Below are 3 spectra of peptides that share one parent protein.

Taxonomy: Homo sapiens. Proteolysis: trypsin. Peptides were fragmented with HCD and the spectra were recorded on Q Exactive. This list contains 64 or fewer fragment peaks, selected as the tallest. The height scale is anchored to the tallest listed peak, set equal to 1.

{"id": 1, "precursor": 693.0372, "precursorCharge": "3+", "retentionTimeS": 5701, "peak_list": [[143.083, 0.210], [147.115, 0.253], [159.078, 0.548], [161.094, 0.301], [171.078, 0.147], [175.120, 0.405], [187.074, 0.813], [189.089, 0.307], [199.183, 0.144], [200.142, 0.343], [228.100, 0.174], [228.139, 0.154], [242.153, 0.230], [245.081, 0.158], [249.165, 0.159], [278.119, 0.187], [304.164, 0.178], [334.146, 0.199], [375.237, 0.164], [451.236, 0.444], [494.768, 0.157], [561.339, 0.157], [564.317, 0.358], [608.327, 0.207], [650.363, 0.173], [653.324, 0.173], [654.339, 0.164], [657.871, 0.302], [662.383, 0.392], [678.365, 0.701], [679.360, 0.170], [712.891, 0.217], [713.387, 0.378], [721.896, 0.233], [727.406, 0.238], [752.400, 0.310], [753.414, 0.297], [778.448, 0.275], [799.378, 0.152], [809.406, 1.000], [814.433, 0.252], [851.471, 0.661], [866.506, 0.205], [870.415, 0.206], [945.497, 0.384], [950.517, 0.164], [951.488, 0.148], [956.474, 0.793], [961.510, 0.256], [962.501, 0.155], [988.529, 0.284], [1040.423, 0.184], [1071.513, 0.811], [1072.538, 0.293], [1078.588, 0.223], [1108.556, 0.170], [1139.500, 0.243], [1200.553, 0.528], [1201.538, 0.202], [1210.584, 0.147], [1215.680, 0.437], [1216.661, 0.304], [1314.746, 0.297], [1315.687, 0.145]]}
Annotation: 175.12 y1 +R; 375.24 y3 +LS; 653.32 y5 +YD; 752.40 y6 +V; 851.47 y7 +V; 988.53 y8 +H; 494.77 y8++; 608.33 y11++ +GGI; 1314.75 y12 +V; 657.87 y12++; 721.90 y13++ +Q; 778.45 y14++ +L; 189.09 b2 +ST; 712.89 b14++; 713.39 y13-NH3++; 171.08 b2-H2O; 228.10 b3-H2O; 1072.54 b11-NH3; 654.34 b13-H2O++; 161.09 a2
Possible sequences:
1) STGEFLQVGGIHVVYDLSR, 99%

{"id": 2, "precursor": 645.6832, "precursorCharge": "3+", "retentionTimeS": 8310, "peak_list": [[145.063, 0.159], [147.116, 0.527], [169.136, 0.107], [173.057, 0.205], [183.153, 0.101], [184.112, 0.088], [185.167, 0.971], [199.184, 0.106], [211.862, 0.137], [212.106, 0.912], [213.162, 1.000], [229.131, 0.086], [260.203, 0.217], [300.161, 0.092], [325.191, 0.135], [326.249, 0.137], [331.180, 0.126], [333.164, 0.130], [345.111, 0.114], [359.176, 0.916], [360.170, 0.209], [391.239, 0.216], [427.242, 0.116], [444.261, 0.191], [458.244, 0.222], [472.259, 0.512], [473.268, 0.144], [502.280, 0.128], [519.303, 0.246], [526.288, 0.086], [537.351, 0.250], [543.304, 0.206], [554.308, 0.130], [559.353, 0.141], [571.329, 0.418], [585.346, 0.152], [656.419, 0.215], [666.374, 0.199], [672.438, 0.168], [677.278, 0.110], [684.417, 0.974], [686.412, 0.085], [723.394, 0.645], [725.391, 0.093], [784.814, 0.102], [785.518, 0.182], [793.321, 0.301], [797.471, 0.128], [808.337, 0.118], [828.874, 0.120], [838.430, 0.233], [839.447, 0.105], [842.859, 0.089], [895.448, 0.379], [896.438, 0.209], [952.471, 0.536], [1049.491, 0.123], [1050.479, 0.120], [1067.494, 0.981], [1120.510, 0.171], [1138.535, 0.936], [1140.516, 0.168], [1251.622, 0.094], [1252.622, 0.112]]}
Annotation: 147.12 y1 +K; 260.20 y2 +I; 391.24 y3 +M; 519.30 y4 +Q; 666.37 y5 +F; 723.39 y6 +G; 838.43 y7 +D; 895.45 y8 +G; 952.47 y9 +G; 1067.49 y10 +N[Deamidated]; 1138.54 y11 +A; 1251.62 y12 +L; 213.16 b2 +VI; 326.25 b3 +L; 537.35 b5 +PN; 684.42 b6 +F; 502.28 y4-NH3; 1049.49 y10-H2O; 1050.48 y10-NH3; 1120.51 y11-H2O; 1252.62 b13-NH3; 185.17 a2; 656.42 a6; 145.06 internal N[Deamidated]G-CO; 173.06 internal N[Deamidated]G; 184.11 internal PN-CO; 212.11 internal PN; 300.16 internal LAN[Deamidated]; 325.19 internal LPN; 345.11 internal N[Deamidated]GGD; 359.18 internal PNF; 472.26 internal LPNF; 543.30 internal PNFLA
Possible sequences:
1) VILPNFLAN[Deamidated]GGDGFQMIK, 99%

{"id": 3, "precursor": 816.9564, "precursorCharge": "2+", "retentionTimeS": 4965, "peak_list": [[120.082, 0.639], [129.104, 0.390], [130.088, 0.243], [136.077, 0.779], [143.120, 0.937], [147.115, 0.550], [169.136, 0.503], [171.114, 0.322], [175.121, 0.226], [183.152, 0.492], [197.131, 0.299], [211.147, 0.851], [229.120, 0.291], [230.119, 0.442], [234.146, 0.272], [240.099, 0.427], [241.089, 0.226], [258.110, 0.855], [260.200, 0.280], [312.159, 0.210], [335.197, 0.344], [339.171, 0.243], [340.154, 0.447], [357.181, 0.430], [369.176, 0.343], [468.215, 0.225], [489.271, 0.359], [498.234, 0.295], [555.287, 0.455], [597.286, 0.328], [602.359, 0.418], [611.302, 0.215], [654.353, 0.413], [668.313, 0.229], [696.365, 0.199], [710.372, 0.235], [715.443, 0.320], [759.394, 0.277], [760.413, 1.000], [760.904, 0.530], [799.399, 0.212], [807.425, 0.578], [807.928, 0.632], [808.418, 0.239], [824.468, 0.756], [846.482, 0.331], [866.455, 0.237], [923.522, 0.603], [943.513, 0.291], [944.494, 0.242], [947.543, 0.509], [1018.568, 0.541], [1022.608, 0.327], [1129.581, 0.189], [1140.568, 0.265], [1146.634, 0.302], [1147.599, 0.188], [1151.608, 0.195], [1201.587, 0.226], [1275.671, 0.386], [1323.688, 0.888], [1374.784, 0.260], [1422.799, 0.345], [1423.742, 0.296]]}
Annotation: 147.12 y1 +K; 234.15 y2 +S; 335.20 y3 +T; 555.29 y5 +GY; 654.35 y6 +V; 824.47 y8 +GI; 923.52 y9 +V; 1022.61 y10 +V; 1151.61 y11 +E; 1323.69 y13 +GD; 760.41 y15++ +PV; 211.15 b2 +LP; 611.30 b6; 710.37 b7 +V; 866.46 b9 +VG; 129.10 y1-H2O; 130.09 y1-NH3; 807.43 y8-NH3; 183.15 a2; 807.93 precursor-H2O++; 808.42 precursor-NH3++; 143.12 internal GI-CO; 169.14 internal PV-CO; 171.11 internal GI; 197.13 internal PV; 229.12 internal EV; 136.08 imm(Y)
Possible sequences:
1) LPVGDEVVGIVGYTSK, 99%

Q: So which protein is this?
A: 5'-nucleotidase (NT5E, P21589).

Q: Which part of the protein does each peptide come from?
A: LPVGDEVVGIVGYTSK (164-179), STGEFLQVGGIHVVYDLSR (445-463), VILPNFLANGGDGFQMIK (495-512).

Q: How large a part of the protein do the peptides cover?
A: Of the 574 residues in the protein, the peptides cover 53, or 9%.